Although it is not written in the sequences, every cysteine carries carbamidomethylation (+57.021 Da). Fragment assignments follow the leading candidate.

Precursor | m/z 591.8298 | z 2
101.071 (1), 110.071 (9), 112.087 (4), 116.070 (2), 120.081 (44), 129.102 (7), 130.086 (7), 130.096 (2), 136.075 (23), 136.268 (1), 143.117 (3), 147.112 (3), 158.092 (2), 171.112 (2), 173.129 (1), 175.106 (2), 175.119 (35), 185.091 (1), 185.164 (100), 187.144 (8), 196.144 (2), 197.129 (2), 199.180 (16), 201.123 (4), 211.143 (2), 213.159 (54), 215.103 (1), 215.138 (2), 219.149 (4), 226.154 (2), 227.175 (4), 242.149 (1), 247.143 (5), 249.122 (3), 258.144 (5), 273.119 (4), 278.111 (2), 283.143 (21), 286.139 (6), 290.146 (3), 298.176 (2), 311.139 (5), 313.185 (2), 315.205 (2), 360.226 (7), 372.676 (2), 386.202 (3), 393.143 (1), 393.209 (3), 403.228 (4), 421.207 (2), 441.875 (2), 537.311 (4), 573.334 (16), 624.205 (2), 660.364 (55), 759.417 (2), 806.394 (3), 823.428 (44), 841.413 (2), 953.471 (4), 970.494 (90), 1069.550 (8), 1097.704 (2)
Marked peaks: {"y1": 175.12, "y2": 290.15, "y3": 403.23, "y5": 573.33, "y6": 660.36, "y7": 823.43, "y8": 970.49, "b2": 213.16, "b3": 360.23, "y1-NH3": 158.09, "y2-NH3": 273.12, "y3-NH3": 386.20, "y7-NH3": 806.39, "y8-NH3": 953.47, "a2": 185.16, "internal GI-CO": 143.12, "internal GI": 171.11, "internal II-CO": 199.18, "internal VF-CO": 219.15, "internal II": 227.18, "internal VF": 247.14, "internal SGI": 258.14, "internal FY-CO": 283.14, "internal FY": 311.14, "internal YSGI": 421.21, "imm. R-NH3": 112.09, "imm. F": 120.08, "imm. Y": 136.08}
Suggested sequence: IVFYSGIIDR (99%)
Formula: C56H87N13O15
Error: +0.5 ppm
Matched intensity: 84%
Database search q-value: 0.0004
Measured neutral mass: 1181.645 Da

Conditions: The digesting enzyme was trypsin. The instrument in this experiment was Q Exactive. The peak lists were processed by MaxQuant, which moves fragments of known charge to their 1+ m/z.